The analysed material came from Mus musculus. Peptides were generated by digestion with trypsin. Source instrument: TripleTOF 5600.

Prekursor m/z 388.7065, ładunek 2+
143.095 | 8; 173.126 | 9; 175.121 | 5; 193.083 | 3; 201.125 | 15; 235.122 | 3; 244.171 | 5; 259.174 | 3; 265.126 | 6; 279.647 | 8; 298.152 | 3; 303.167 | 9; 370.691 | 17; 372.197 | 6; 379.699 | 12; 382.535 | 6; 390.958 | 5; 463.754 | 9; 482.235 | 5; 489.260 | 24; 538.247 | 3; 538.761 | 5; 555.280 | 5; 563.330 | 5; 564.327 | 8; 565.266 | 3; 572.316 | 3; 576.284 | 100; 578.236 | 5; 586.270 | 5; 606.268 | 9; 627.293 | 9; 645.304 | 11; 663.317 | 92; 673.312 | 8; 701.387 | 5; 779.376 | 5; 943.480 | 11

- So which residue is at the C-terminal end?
  R, that is, arginine.

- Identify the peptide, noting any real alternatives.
  LSSGAWR [fairly confident, 95%]

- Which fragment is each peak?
  y1 at 175.121; y4 at 489.260; y5 at 576.284; y6 at 663.317; b2 at 201.125; y5-H2O^2+ at 279.647; y6-H2O at 645.304; a2 at 173.126; precursor-H2O^2+ at 379.699

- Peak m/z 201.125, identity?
  At m/z 201.125 the ion is b2, which denotes the first 2 residues (LS), charge 1+.

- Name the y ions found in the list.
  y1, y4, y5 and y6.

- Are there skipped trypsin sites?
  Missed cleavages: none.